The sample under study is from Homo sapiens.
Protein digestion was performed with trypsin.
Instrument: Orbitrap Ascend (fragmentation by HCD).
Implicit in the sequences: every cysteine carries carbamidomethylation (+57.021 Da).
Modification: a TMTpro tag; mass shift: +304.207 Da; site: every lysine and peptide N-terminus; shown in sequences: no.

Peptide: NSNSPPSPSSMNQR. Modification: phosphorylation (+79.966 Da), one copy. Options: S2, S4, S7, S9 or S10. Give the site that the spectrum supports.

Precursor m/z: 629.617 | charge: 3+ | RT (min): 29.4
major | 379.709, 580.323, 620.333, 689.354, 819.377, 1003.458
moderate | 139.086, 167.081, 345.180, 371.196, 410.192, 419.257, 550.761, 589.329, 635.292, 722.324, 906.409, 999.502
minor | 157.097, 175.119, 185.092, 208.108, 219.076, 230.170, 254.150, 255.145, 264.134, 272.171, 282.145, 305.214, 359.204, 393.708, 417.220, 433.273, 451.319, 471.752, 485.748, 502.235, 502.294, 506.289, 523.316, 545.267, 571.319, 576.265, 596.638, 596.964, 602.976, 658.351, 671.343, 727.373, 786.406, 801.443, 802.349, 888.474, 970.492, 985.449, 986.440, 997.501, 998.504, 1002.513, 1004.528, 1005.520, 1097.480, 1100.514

Placement on S4 fits b2 at 506.289 and b3 at 620.333; placement on S2 does not. S4, not S7, is consistent with y10++ at 550.761, y8 at 906.409 and y9 at 1003.458. It is S4, and not S9, that fits y7 at 819.377, y8 at 906.409 and y9 at 1003.458. The modification is on S4: NSNS(+79.97)PPSPSSMNQR.

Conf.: confident
Fragment annotation: 157.097 (PS-CO internal), 167.081 (PS-H2O internal), 175.119 (y1), 185.092 (PS internal), 264.134 (PPS-H2O internal), 282.145 (PPS internal), 305.214 (cleaved tag), 410.192 (y7++), 417.220 (y3), 419.257 (b1), 502.235 (y9++), 506.289 (b2), 550.761 (y10++), 620.333 (b3), 635.292 (y5), 689.354 (b4-H3PO4), 722.324 (y6), 786.406 (b5-H3PO4), 802.349 (y7-NH3), 819.377 (y7), 906.409 (y8), 970.492 (b7-H3PO4), 985.449 (y9-H2O), 986.440 (y9-NH3), 1003.458 (y9), 1100.514 (y10)